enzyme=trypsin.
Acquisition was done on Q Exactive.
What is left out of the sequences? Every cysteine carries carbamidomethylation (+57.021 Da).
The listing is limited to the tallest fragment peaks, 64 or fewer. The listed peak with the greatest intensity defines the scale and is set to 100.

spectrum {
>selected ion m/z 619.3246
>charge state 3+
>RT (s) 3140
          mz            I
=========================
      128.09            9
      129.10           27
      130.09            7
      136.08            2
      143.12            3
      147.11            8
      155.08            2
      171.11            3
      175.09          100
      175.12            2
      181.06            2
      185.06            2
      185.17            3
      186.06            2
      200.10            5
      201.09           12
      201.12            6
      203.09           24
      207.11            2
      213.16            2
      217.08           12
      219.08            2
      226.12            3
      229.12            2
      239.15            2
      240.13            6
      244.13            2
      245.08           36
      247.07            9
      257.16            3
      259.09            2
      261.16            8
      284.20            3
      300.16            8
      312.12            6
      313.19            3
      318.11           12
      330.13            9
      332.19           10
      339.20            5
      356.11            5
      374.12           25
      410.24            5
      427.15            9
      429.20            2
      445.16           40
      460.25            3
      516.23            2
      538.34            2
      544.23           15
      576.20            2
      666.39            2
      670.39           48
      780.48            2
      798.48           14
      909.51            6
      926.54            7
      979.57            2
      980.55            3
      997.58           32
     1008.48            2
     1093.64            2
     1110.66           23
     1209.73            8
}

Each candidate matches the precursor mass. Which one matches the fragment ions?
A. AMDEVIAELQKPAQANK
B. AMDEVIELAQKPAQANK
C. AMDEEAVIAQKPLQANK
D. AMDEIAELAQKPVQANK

AMDEEAVIAQKPLQANK, choice C. The number of matched b and y ions is 7 for A, 6 for B, 13 for C and 6 for D.

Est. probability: 0.99
Interpreted peaks: {"147.11": "y1", "261.16": "y2", "332.19": "y3", "460.25": "y4", "670.39": "y6", "798.48": "y7", "926.54": "y8", "997.58": "y9", "1110.66": "y10", "1209.73": "y11", "203.09": "b2", "318.11": "b3", "576.20": "b5", "129.10": "y1-H2O", "130.09": "y1-NH3", "244.13": "y2-NH3", "909.51": "y8-NH3", "980.55": "y9-NH3", "1093.64": "y10-NH3", "175.09": "a2", "143.12": "int(AV-CO)", "171.11": "int(AV)", "185.17": "int(VI-CO)", "200.10": "int(AQ)", "201.09": "int(EA)", "213.16": "int(VI)", "217.08": "int(DE-CO)", "219.08": "int(MD-CO)", "245.08": "int(DE)", "247.07": "int(MD)", "257.16": "int(QK)", "259.09": "int(EE)", "284.20": "int(AVI)", "300.16": "int(EAV)", "312.12": "int(EEA-H2O)", "313.19": "int(IAQ)", "330.13": "int(EEA)", "339.20": "int(PLQ)", "356.11": "int(DEE-H2O)", "374.12": "int(DEE)", "410.24": "int(PLQA)", "429.20": "int(EEAV)", "445.16": "int(DEEA)"}